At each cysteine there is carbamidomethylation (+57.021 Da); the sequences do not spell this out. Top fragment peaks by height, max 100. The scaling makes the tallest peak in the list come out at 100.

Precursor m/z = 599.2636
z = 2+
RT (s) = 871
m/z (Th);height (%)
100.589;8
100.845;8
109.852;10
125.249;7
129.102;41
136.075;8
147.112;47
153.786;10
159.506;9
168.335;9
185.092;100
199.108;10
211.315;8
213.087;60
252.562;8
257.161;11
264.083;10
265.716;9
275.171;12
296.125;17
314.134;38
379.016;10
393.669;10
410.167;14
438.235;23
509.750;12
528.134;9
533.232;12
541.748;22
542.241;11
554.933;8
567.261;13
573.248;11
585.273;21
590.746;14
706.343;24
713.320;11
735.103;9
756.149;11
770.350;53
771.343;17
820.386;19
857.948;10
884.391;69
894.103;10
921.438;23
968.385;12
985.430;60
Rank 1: DPTNGQM(+15.99)YQK (99%)
Modifications: oxidation on M7; Mass error: -0.5 ppm; Matched intensity: 72%; From protein: Ubiquitin conjugation factor E4 A (UBE4A, Q14139); Location: 318-327; Species: Homo sapiens; Measured neutral mass: 1196.513 Da; Residues whose order the peaks leave open: none
Peaks accounted for:
185.092: a2
884.391: y7
985.430: y8
213.087: b2
770.350: y6
147.112: y1
129.102: y1-H2O
314.134: b3
921.438: y8-CH4SO
438.235: y3
541.748: y9^2+
585.273: y4
296.125: b3-H2O
590.746: p-NH3^2+
410.167: b4-H2O
567.261: y4-H2O
533.232: y9-NH3^2+
509.750: y9-CH4SO^2+
275.171: y2
713.320: y5
257.161: y2-H2O
199.108: internal-PT
136.075: imm. Y

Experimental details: organism=Homo sapiens. The digest was prepared with trypsin. MS2 fragmentation method: HCD.